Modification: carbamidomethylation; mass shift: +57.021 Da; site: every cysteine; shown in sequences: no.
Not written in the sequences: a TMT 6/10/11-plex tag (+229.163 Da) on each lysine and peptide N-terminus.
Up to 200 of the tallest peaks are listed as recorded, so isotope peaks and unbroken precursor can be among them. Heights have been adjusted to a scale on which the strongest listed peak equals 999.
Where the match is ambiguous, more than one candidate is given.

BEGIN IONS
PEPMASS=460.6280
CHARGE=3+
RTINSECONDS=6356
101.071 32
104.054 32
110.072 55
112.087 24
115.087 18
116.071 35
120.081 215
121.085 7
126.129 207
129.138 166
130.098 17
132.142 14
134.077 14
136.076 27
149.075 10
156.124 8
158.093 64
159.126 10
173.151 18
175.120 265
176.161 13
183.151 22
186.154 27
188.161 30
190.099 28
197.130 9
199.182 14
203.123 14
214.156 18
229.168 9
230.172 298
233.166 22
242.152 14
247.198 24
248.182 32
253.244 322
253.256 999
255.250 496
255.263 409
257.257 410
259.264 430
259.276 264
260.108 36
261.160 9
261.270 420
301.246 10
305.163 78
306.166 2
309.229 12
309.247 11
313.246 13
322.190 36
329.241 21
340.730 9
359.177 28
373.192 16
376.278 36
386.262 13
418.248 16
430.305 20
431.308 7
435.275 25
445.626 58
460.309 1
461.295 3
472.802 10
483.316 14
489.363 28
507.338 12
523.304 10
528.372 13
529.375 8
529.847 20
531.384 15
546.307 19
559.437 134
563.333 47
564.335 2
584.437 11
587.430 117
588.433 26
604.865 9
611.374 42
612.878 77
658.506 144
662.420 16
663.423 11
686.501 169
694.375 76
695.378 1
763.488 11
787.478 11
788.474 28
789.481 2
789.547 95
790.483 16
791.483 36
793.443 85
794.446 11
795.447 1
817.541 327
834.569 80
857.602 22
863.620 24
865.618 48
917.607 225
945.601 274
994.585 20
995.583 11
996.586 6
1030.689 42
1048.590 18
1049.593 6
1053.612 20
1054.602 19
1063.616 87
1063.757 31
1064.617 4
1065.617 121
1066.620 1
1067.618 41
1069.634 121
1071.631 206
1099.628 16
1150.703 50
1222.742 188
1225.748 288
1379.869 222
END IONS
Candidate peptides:
  KVMQLFR - 99%
Cleavages seen: 6 of 6 | Neutral mass: 1378.862 Da
Assignments: 101.071: imm(Q) | 104.054: imm(M) | 112.087: imm(R-NH3) | 120.081: imm(F) | 121.085: imm(F) 13C | 126.129: reporter | 129.138: reporter | 158.093: y1-NH3 | 175.120: y1 | 230.172: whole tag | 305.163: y2-NH3 | 306.166: y2-NH3 13C | 322.190: y2 | 359.177: internal VMQ | 373.192: internal MQL | 418.248: y3-NH3 | 435.275: y3 | 529.847: b5^2 | 546.307: y4-NH3 | 559.437: a1 | 563.333: y4 | 564.335: y4 13C | 587.430: b1 | 588.433: b1 13C | 658.506: a2 | 686.501: b2 | 694.375: y5 | 695.378: y5 13C | 789.547: a3 | 793.443: y6 | 794.446: y6 13C | 795.447: y6 13C2 | 817.541: b3 | 917.607: a4 | 945.601: b4 | 1379.869: precursor

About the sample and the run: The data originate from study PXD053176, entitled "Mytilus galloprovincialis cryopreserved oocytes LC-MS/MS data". In terms of species, the sample is from Mytilus galloprovincialis. Sample details: material: oocytes; multiplexed conditions: seawater control, DMSO 1.5 M, ethylene glycol 1.5 M, each cryoprotectant with flash freezing or monitored slow freezing; fraction: 8. The digestion used trypsin. Note that the instrument was LTQ Orbitrap Elite.